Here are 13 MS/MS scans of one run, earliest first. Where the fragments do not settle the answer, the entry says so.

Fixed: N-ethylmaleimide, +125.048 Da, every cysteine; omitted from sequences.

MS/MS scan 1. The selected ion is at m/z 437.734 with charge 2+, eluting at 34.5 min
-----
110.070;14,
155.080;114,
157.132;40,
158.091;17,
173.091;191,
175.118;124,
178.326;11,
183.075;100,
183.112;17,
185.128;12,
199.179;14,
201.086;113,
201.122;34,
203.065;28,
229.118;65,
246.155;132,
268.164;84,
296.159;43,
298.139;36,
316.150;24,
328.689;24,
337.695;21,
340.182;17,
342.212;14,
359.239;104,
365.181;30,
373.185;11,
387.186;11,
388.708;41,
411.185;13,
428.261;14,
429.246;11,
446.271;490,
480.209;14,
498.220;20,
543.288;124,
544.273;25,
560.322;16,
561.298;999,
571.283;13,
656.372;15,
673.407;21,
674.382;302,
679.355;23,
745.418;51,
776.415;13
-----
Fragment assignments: [(561.298, "y5"), (446.271, "y4"), (674.382, "y6"), (173.091, "a2"), (246.155, "y2"), (543.288, "y5-H2O"), (175.118, "y1"), (201.086, "b2"), (359.239, "y3"), (183.075, "b2-H2O"), (229.118, "int(ID)"), (745.418, "y7"), (296.159, "b3-H2O"), (157.132, "int(AI-CO)"), (298.139, "int(IDS-H2O)"), (201.122, "int(SL)"), (203.065, "int(DS)"), (544.273, "y5-NH3"), (328.689, "y6-H2O++"), (316.150, "int(IDS)"), (337.695, "y6++"), (498.220, "b5-H2O"), (158.091, "y1-NH3"), (183.112, "int(SL-H2O)"), (656.372, "y6-H2O"), (428.261, "y4-H2O"), (342.212, "y3-NH3"), (411.185, "b4-H2O"), (185.128, "int(AI)"), (429.246, "y4-NH3"), (387.186, "int(AIDS)")]
Peptide candidates:
1) EAIDSLAR (0.99)

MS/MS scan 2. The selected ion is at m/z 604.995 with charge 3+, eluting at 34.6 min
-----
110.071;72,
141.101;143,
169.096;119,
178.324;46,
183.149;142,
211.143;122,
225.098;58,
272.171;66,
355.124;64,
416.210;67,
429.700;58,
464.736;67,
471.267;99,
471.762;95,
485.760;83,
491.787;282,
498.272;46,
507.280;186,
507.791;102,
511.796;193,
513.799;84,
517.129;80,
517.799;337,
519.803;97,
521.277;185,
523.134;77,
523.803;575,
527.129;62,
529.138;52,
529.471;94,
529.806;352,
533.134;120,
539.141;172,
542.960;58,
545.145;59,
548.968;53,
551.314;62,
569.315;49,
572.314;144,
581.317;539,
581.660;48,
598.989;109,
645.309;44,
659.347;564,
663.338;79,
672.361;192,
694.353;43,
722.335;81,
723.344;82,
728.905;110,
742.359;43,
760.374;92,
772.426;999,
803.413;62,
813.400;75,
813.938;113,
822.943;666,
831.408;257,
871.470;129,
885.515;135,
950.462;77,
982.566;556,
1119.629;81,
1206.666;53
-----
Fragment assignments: [(772.426, "y7"), (822.943, "y15++"), (659.347, "y6"), (982.566, "y9"), (581.317, "y16+++"), (491.787, "y9++"), (831.408, "b8"), (672.361, "y12++"), (521.277, "b10++"), (572.314, "y5"), (141.101, "a2"), (183.149, "int(PL-CO)"), (885.515, "y8"), (871.470, "y16++"), (211.143, "int(PL)"), (169.096, "b2"), (813.938, "y15-H2O++"), (728.905, "y13++"), (598.989, "parent-H2O+++"), (471.267, "y4"), (1119.629, "y10"), (813.400, "b8-H2O"), (110.071, "imm(H)"), (464.736, "b9++"), (416.210, "b8++"), (272.171, "y2"), (803.413, "a8"), (551.314, "y10-H2O++"), (225.098, "int(HS)"), (548.968, "y15+++"), (1206.666, "y11"), (694.353, "b7")]
Peptide candidates:
1) APTSLHSHPLLSTAQPR (0.99)

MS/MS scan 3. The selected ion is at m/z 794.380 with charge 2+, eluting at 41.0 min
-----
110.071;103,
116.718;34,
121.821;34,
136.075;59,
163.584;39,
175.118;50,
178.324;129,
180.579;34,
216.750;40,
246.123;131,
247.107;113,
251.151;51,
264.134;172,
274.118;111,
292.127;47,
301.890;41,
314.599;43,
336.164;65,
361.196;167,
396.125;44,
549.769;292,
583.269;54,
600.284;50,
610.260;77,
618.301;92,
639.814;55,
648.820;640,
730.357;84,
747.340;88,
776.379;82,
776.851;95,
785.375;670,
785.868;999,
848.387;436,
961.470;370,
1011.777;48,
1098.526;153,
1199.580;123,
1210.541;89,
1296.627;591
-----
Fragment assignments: [(785.868, "parent-NH3++"), (785.375, "parent-H2O++"), (648.820, "y10++"), (1296.627, "y10"), (848.387, "y6"), (961.470, "y7"), (549.769, "b9++"), (264.134, "a2"), (361.196, "y2"), (1098.526, "b9"), (1199.580, "y9"), (274.118, "b2-H2O"), (110.071, "imm(H)"), (618.301, "y4"), (1210.541, "b10-NH3"), (747.340, "y5"), (730.357, "y11++"), (610.260, "b5-NH3"), (336.164, "int(PTH)"), (136.075, "imm(Y)"), (639.814, "y10-H2O++"), (251.151, "int(HL)"), (600.284, "y9++"), (175.118, "y1"), (292.127, "b2")]
Peptide candidates:
1) QYPTHLTEQEWR (0.99)

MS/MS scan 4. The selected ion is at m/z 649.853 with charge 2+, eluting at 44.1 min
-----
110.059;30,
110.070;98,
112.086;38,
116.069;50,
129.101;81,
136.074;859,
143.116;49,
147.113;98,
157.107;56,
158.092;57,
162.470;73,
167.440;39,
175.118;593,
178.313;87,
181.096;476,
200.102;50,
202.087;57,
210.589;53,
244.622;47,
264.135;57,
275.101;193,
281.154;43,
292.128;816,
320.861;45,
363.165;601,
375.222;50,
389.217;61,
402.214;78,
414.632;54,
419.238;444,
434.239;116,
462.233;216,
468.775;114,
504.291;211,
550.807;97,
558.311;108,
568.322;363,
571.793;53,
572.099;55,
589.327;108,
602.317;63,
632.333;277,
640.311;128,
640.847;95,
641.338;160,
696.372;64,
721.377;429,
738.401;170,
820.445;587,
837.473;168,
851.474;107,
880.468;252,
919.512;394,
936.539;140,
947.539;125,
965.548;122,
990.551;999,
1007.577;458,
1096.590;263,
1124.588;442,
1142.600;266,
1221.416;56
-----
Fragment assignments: [(990.551, "y8-NH3"), (136.074, "imm(Y)"), (292.128, "b2"), (363.165, "b3"), (175.118, "y1"), (820.445, "y6-NH3"), (1007.577, "y8"), (419.238, "y3"), (1124.588, "b9"), (721.377, "y5-NH3"), (919.512, "y7-NH3"), (568.322, "y9++"), (1096.590, "a9"), (880.468, "b7"), (462.233, "b4"), (504.291, "y8++"), (275.101, "b2-NH3"), (738.401, "y5"), (837.473, "y6"), (641.338, "parent-NH3++"), (936.539, "y7"), (434.239, "a4"), (468.775, "y7++"), (558.311, "y4-NH3"), (640.847, "parent-H2O++"), (402.214, "y3-NH3"), (158.092, "y1-NH3"), (264.135, "a2"), (157.107, "y1-H2O"), (200.102, "int(QA)"), (112.086, "imm(R-NH3)")]
Peptide candidates:
1) YQAVVYRPFR (0.99)

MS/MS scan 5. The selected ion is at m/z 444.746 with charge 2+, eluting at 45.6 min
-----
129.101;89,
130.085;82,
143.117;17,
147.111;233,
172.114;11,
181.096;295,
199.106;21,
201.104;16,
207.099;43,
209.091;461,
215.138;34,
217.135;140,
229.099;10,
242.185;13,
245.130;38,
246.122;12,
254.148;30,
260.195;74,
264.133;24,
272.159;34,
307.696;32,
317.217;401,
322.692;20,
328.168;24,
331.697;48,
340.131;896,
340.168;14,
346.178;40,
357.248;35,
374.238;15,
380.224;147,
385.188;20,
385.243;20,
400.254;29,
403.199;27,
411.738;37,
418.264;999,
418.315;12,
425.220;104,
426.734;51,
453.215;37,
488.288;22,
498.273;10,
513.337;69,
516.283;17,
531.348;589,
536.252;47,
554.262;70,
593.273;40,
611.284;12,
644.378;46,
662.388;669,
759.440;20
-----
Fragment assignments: [(418.264, "y4"), (340.131, "b3-H2O"), (662.388, "y6"), (531.348, "y5"), (209.091, "b2-H2O"), (317.217, "y3"), (147.111, "y1"), (380.224, "y7++"), (217.135, "int(ML-CO)"), (129.101, "y1-H2O"), (130.085, "y1-NH3"), (260.195, "y2"), (554.262, "b5-H2O"), (513.337, "y5-H2O"), (331.697, "y6++"), (644.378, "y6-H2O"), (346.178, "int(MLT)"), (245.130, "int(ML)"), (453.215, "b4-H2O"), (272.159, "int(LTG)"), (215.138, "int(LT)"), (254.148, "int(LTG-H2O)"), (400.254, "y4-H2O"), (403.199, "int(MLTG)"), (328.168, "int(MLT-H2O)"), (199.106, "a2"), (322.692, "y6-H2O++"), (385.243, "int(LTGL)"), (759.440, "y7"), (201.104, "int(PM-CO)"), (242.185, "y2-H2O"), (611.284, "b6-H2O"), (229.099, "int(PM)")]
Peptide candidates:
1) EPMLTGLK (0.99)

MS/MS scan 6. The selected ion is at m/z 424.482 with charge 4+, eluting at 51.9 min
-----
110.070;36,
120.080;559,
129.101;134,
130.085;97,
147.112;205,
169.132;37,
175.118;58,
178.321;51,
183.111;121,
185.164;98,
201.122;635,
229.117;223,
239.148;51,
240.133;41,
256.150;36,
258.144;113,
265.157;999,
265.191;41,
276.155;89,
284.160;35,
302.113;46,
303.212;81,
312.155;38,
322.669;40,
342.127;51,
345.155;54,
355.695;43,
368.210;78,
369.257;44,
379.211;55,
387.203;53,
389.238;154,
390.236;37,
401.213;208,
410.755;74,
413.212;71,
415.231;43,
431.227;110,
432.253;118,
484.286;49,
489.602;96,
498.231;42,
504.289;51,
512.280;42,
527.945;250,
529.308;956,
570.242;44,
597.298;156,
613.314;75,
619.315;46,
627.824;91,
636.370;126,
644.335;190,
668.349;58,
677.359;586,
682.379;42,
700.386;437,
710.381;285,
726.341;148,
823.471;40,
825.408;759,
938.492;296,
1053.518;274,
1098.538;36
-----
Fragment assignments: [(265.157, "y4++"), (529.308, "y4"), (201.122, "a2"), (677.359, "y11++"), (938.492, "b8"), (527.945, "y13+++"), (229.117, "b2"), (147.112, "y1"), (644.335, "y5"), (129.101, "y1-H2O"), (432.253, "y3"), (130.085, "y1-NH3"), (489.602, "y12+++"), (627.824, "y10++"), (303.212, "y2"), (668.349, "y11-H2O++"), (379.211, "y6++"), (342.127, "int(PED)"), (484.286, "int(DIVR)"), (619.315, "y10-NH3++"), (570.242, "int(PEDLD)"), (369.257, "int(IVR)"), (415.231, "y3-NH3"), (498.231, "int(RPED)"), (512.280, "y4-NH3"), (823.471, "b7"), (322.669, "y5++"), (1098.538, "y9"), (256.150, "y4-H2O++")]
Peptide candidates:
1) IDIVRPEDLDPERK (0.99)

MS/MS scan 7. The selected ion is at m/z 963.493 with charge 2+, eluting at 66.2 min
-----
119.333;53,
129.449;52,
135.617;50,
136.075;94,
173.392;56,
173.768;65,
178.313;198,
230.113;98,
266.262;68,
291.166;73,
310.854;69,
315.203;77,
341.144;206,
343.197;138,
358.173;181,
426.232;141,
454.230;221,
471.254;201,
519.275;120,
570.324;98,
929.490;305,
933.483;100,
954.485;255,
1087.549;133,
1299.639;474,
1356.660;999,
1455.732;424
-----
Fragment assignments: [(1356.660, "y14"), (1299.639, "y13"), (1455.732, "y15"), (929.490, "y9"), (954.485, "parent-H2O++"), (454.230, "b5-NH3"), (341.144, "b4-NH3"), (471.254, "b5"), (358.173, "b4"), (343.197, "int(TGAI)"), (1087.549, "y11"), (519.275, "y5"), (230.113, "b2"), (570.324, "b6"), (291.166, "y3")]
Peptide candidates:
1) QTGAIVGPDGTPVDVLDSGK (0.90)

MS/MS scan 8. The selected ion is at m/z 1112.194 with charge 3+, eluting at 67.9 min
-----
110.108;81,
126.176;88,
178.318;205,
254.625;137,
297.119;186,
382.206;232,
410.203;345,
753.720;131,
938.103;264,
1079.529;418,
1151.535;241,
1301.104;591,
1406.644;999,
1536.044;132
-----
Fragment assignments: [(1406.644, "y26++"), (1301.104, "y24++"), (1079.529, "y10"), (410.203, "b4"), (1151.535, "y21++"), (382.206, "a4"), (297.119, "b3")]
Peptide candidates:
1) [Gln->pyro-Glu]-QQGLLPNPMAGPSSLHEQQQMPPPQSTMGHK (0.60)

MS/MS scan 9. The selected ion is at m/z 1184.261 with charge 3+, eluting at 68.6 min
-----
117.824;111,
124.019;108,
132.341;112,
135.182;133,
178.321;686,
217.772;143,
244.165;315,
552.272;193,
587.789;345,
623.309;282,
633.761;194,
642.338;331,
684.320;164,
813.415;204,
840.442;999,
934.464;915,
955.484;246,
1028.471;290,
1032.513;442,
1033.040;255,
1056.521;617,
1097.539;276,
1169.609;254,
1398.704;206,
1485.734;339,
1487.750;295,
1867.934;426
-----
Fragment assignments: [(840.442, "y8"), (934.464, "y18++"), (1056.521, "y10"), (1032.513, "b12"), (1867.934, "y18"), (1485.734, "y14"), (642.338, "y6"), (244.165, "y2"), (1487.750, "b17"), (1169.609, "y11"), (955.484, "y9"), (1398.704, "y13")]
Peptide candidates:
1) QAAATAATSTSAAAALEPVPEGVSTQITDPTPATEPK (0.90)

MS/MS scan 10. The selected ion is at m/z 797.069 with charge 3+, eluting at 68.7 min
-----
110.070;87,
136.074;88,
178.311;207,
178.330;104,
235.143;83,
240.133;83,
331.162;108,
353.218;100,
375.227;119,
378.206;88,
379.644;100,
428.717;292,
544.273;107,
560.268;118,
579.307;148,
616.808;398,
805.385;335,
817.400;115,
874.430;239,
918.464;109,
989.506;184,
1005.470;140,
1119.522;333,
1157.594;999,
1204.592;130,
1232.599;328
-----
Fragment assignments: [(1157.594, "y12"), (616.808, "b13++"), (805.385, "y8"), (1119.522, "b12"), (1232.599, "b13"), (428.717, "b10-H2O++"), (874.430, "b10"), (989.506, "y10"), (579.307, "y12++"), (1005.470, "b11"), (560.268, "b12++"), (817.400, "b9"), (918.464, "y9"), (331.162, "int(SAAT)"), (353.218, "int(LPAA)"), (240.133, "int(PAA)")]
Peptide candidates:
1) RASSAATATGMNLPAALGQAGDMVK (0.90)

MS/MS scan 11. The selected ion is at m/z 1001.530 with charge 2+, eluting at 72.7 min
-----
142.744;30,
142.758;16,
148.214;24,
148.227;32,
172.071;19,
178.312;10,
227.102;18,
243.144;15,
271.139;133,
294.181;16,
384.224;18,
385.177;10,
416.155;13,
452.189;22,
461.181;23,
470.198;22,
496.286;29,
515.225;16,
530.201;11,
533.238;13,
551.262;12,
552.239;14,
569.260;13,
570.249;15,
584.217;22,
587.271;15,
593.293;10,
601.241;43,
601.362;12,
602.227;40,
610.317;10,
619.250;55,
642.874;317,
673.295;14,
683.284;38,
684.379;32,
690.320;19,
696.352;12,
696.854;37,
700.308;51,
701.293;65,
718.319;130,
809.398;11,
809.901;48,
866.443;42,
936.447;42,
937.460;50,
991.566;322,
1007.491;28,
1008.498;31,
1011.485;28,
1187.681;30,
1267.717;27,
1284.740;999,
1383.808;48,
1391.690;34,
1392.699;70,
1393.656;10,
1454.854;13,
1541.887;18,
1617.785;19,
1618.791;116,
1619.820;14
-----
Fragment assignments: [(1284.740, "y12"), (991.566, "y9"), (642.874, "y12++"), (718.319, "b8"), (701.293, "b8-NH3"), (619.250, "b7"), (700.308, "b8-H2O"), (1383.808, "y13"), (601.241, "b7-H2O"), (602.227, "b7-NH3"), (684.379, "y6"), (1187.681, "y11"), (1011.485, "b11"), (1267.717, "y12-NH3"), (461.181, "b5"), (172.071, "int(NG)"), (690.320, "a8"), (1541.887, "y15"), (294.181, "int(VPP)"), (1454.854, "y14"), (530.201, "b6-H2O")]
Peptide candidates:
1) NASGMSAVPPVPPLPNGLQR (0.90)

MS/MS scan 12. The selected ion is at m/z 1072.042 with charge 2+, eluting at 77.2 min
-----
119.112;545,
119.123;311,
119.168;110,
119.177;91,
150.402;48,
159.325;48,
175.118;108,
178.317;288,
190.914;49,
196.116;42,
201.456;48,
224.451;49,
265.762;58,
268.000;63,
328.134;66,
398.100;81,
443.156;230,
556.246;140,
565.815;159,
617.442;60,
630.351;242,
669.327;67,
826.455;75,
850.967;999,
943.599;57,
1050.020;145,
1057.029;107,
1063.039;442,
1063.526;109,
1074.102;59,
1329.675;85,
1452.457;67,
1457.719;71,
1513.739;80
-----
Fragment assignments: [(850.967, "y16++"), (1063.039, "parent-H2O++"), (630.351, "y6"), (443.156, "b3"), (565.815, "y11++"), (556.246, "b4"), (1063.526, "parent-NH3++"), (175.118, "y1"), (1329.675, "y13-NH3"), (1513.739, "b13"), (826.455, "y8-NH3"), (1457.719, "y14-NH3"), (669.327, "b5"), (328.134, "b2")]
Peptide candidates:
1) CVDLLQSESSIGRPVSTAR (0.90)

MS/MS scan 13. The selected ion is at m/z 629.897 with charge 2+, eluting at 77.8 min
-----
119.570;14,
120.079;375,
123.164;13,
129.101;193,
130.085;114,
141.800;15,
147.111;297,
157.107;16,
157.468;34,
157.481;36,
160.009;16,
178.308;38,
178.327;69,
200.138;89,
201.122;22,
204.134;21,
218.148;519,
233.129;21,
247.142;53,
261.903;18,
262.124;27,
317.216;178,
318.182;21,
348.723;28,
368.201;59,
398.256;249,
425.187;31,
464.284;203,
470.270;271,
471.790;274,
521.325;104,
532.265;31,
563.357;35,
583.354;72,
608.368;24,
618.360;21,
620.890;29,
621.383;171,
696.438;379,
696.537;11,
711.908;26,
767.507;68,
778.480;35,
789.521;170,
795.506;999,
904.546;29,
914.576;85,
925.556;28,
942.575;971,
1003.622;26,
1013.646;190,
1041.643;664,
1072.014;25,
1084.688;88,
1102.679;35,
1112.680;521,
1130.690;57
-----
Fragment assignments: [(795.506, "b7"), (942.575, "b8"), (1041.643, "b9"), (1112.680, "b10"), (218.148, "y2"), (696.438, "b6"), (120.079, "imm(F)"), (147.111, "y1"), (471.790, "b8++"), (470.270, "b4"), (398.256, "b7++"), (464.284, "y4"), (129.101, "y1-H2O"), (1013.646, "a9"), (317.216, "y3"), (621.383, "parent-NH3++"), (789.521, "y7"), (130.085, "y1-NH3"), (521.325, "b9++"), (200.138, "y2-H2O"), (1084.688, "a10"), (914.576, "a8"), (583.354, "b5"), (767.507, "a7"), (247.142, "int(VF)"), (1102.679, "y10"), (563.357, "y5"), (778.480, "b7-NH3"), (620.890, "parent-H2O++"), (904.546, "y8"), (348.723, "b6++"), (925.556, "b8-NH3"), (1003.622, "y9"), (201.122, "y2-NH3"), (318.182, "int(FVA)")]
Peptide candidates:
1) RVVDLLVFVAK (0.99)

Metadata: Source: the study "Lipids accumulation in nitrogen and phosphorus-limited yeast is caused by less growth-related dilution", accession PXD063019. The study's record names Yarrowia lipolytica and Rhodotorula toruloides. Experimental condition: strain: IFO0880; material: cells; method: label-free data-dependent acquisition, Orbitrap Fusion Lumos. The proteins had been digested by trypsin. Dissociation method: HCD.